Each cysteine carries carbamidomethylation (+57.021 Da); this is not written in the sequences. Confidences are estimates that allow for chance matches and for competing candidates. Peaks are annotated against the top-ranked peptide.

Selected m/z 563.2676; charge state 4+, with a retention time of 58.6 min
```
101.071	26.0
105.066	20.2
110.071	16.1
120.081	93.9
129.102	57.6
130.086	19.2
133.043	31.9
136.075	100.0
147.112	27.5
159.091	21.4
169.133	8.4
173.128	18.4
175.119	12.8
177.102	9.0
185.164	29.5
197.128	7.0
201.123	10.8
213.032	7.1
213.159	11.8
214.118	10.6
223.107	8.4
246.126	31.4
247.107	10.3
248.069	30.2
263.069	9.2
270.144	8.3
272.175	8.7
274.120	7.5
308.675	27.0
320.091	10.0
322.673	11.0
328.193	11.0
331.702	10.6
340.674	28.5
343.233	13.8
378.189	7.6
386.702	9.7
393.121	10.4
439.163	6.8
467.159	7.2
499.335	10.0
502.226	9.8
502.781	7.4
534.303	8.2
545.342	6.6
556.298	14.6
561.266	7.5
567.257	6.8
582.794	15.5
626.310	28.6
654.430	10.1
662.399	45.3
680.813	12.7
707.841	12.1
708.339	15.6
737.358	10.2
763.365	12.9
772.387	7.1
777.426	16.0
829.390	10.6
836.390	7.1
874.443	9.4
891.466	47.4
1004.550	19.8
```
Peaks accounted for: y_1 +K at 147.112, y_3 +PV at 343.233, y_4 +R at 499.335, y_5 +Y at 662.399, y_5(2+) at 331.702, y_6 +D at 777.426, y_7 +N at 891.466, y_8 +I at 1004.550, y_8(2+) at 502.781, y_9(2+) +C at 582.794, y_10(2+) +S at 626.310, y_11(2+) +Y at 707.841, b_5 at 561.266, b_6 +F at 708.339, b_7 +Q at 836.390, y_1-18 at 129.102, y_1-17 at 130.086, y_7-17 at 874.443, internal PV-28 at 169.133, internal PV at 197.128, internal CI-28 at 246.126, internal SC at 248.069, internal DM[+15.9949] at 263.069, internal CI at 274.120, internal DM[+15.9949]G at 320.091, internal DM[+15.9949]GF at 467.159, imm(Q) at 101.071, imm(F) at 120.081, imm(C(cam)) at 133.043, imm(Y) at 136.075
Assignment: LKDM[+15.9949]GFQYSCINDYRPVK, probability 90%
Modifications: oxidation on M4
Monoisotopic mass: 2249.0609 Da
Precursor mass error: -8.7 ppm
Backbone bonds with an ion: 12 of 17
Protein match: ADP-ribosyl cyclase/cyclic ADP-ribose hydrolase 2 (BST1, Q10588)
Residues: 250-267
Precursor neutral mass: 2249.041 Da
Order not fixed by the main ion series: L1-G5, P16-V17

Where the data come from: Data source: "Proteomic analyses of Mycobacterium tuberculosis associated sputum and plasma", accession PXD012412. Organisms in this study: Mycobacterium tuberculosis and Homo sapiens. enzyme=trypsin. Fragment spectra were generated by HCD and measured on Q Exactive.